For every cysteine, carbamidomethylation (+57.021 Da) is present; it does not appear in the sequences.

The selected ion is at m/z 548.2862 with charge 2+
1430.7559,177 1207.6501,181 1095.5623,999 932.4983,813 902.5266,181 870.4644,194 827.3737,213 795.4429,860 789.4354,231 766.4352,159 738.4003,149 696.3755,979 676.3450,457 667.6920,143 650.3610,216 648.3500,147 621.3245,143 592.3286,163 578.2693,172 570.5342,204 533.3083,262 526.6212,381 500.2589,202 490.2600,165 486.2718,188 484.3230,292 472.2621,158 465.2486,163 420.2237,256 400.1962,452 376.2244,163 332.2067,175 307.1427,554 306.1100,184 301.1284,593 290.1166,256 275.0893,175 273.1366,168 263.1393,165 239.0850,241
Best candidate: YHVYLICK
Estimated probability: 99%
Formula: C52H78N12O12S
Theoretical neutral mass: 1094.5583 Da
Precursor mass error: -0.4 ppm
Matched intensity: 61%
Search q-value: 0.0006
From protein: Glutamine and serine-rich protein 1 (Qser1, A0A338P6K9)
Location: 1733-1740
Marked peaks: 1095.5623 = precursor; 696.3755 = y5; 795.4429 = y6; 932.4983 = y7; 301.1284 = b2; 307.1427 = y2; 676.3450 = b5; 400.1962 = b3; 533.3083 = y4; 290.1166 = y2-NH3; 420.2237 = y3; 789.4354 = b6; 273.1366 = a2; 263.1393 = int VY; 376.2244 = int VYL; 648.3500 = a5

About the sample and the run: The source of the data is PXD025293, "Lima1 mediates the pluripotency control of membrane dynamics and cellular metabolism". Biological source: Mus musculus. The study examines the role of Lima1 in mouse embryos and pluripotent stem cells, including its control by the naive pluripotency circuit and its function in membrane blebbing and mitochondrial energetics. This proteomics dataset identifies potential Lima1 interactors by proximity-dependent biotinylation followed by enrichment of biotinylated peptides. Sample conditions: treatment: proximity-dependent biotinylation of Lima1 interactors; extract: anti-biotin antibody enrichment of biotinylated peptides. Proteins were cut into peptides with trypsin. The measurements were made on timsTOF Pro. The software merged each recognised isotope cluster into one peak at charge 1.